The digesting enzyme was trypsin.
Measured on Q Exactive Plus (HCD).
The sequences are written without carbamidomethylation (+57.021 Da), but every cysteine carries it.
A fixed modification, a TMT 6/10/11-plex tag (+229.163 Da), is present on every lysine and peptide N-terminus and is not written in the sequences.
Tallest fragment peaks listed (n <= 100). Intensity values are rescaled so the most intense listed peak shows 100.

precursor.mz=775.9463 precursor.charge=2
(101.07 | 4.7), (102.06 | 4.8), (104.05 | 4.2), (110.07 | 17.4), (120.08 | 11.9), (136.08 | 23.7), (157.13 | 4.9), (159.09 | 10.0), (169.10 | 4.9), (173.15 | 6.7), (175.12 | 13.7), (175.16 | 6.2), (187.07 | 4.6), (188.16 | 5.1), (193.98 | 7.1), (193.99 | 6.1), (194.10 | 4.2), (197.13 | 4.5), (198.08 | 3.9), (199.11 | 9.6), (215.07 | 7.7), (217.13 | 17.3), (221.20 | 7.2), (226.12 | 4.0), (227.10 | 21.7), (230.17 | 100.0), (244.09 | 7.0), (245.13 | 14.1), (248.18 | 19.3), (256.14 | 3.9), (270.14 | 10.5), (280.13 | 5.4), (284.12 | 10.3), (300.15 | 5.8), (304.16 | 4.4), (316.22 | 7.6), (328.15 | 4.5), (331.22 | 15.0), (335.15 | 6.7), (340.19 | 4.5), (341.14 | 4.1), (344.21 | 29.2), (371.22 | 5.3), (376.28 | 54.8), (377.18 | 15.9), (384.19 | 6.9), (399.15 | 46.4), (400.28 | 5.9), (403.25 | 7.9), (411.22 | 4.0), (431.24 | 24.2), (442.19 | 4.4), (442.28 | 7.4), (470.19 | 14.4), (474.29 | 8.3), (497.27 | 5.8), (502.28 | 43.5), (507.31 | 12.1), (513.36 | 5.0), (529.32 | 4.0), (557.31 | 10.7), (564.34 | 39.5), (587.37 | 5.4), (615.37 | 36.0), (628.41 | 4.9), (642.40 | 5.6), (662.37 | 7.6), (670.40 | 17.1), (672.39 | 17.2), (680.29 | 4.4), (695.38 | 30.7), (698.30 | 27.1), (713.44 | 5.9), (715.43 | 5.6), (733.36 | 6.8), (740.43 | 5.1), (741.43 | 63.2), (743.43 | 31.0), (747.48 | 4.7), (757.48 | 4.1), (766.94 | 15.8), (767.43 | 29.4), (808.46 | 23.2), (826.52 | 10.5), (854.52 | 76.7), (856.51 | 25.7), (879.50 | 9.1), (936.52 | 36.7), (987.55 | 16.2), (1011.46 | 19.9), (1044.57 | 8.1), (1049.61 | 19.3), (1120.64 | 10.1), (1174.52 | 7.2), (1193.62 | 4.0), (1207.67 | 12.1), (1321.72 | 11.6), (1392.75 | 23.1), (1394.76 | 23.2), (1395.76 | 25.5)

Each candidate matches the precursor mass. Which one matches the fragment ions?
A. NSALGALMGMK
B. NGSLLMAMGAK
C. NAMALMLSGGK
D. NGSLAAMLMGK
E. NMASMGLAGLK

A = NSALGALMGMK. Count the b and y ions that match: 19 for A, 3 for B, 3 for C, 9 for D and 3 for E.

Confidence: high, 99%
Fragment matches: 376.28: y1 +K; 507.31: y2 +M; 564.34: y3 +G; 695.38: y4 +M; 808.46: y5 +L; 879.50: y6 +A; 936.52: y7 +G; 1049.61: y8 +L; 1120.64: y9 +A; 1207.67: y10 +S; 344.21: b1 +N; 431.24: b2 +S; 502.28: b3 +A; 615.37: b4 +L; 672.39: b5 +G; 743.43: b6 +A; 856.51: b7 +L; 987.55: b8 +M; 1044.57: b9 +G; 316.22: a1; 403.25: a2; 474.29: a3; 587.37: a4; 715.43: a6; 766.94: precursor-H2O^2+; 767.43: precursor-NH3^2+; 104.05: M immonium; 230.17: intact tag